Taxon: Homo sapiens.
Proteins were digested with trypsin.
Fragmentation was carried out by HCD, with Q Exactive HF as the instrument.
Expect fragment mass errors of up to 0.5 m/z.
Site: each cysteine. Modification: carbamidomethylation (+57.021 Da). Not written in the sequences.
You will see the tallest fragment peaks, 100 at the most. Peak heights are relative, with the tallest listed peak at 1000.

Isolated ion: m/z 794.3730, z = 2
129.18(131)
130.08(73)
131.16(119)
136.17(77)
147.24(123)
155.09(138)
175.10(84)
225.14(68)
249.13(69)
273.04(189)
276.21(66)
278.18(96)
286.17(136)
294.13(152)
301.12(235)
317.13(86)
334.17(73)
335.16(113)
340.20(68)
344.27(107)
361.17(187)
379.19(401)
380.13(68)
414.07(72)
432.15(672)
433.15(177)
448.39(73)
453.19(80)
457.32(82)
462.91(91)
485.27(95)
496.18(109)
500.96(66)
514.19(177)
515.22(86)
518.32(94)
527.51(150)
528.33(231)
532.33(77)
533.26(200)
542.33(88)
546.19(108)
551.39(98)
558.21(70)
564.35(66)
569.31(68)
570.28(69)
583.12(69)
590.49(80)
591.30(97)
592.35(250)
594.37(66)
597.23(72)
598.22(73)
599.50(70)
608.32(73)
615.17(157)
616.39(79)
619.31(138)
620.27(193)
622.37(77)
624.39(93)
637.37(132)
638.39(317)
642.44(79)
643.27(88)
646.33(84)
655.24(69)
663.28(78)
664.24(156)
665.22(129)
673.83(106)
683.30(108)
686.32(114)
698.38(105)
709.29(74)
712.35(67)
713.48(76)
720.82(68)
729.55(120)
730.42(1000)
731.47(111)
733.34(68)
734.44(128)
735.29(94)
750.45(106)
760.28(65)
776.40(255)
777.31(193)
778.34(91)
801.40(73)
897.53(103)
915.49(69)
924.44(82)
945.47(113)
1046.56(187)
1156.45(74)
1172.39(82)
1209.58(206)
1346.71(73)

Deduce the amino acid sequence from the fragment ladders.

A neutral mass of 1586.731 Da follows from the precursor at m/z 794.3730 with charge 2+.

The y series is read from the C-terminus and starts from water plus a proton (19.018):
y1 147.24: +128.22 = K/Q
y2 278.18: +130.94 = M
y3 335.16: +56.98 = G
y4 432.15: +96.99 = P
y5 533.26: +101.11 = T
y6 664.24: +130.98 = M
y7 801.40: +137.16 = H
y9 945.47: +144.07 = tentatively G + S, order unknown
y10 1046.56: +101.09 = T
y11 1209.58: +163.02 = Y
y12 1346.71: +137.13 = H
End of the y ladder to MH+: 241.03 = tentatively K/Q + L/I, order unknown

Start at 1.007 (a proton) and follow the b series from the N-terminus:
b(n) 379.19: +378.18 = residues left unassigned
b(n) 542.33: +163.14 = Y
b(n) 643.27: +100.94 = T
b(n) 730.42: +87.15 = S
b(n) 924.44: +194.02 = tentatively G + H, or P + P, order unknown
b(n) 1156.45: +232.01 = tentatively M + T, order unknown

b 730.42 plus y 801.40 differs from the neutral mass plus two protons by 56.93 = G

These singly charged ions give only part of the sequence: [241.03]HYTSGHMTPGM(K/Q).

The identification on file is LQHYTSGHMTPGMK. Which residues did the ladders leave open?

241.03: LQ, 241.143 by calculation
Calculated mass 1586.733 Da; observed 1586.731 Da.

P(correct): 0.99
Peak labels: 129.18 [y1-H2O]; 136.17 [imm. Y]; 147.24 [y1]; 225.14 [b2-NH3]; 278.18 [y2]; 317.13 [y3-H2O]; 335.16 [y3]; 361.17 [b3-H2O]; 379.19 [b3]; 380.13 [b3 isotope]; 414.07 [y4-H2O]; 432.15 [y4]; 433.15 [y4 isotope]; 514.19 [a4]; 533.26 [y5]; 542.33 [b4]; 615.17 [a5]; 643.27 [b5]; 646.33 [y6-H2O]; 664.24 [y6]; 673.83 [y12++]; 712.35 [b6-H2O]; 713.48 [b6-NH3]; 730.42 [b6]; 731.47 [b6 isotope]; 801.40 [y7]; 924.44 [b8]; 945.47 [y9]; 1046.56 [y10]; 1156.45 [b10]; 1209.58 [y11]; 1346.71 [y12]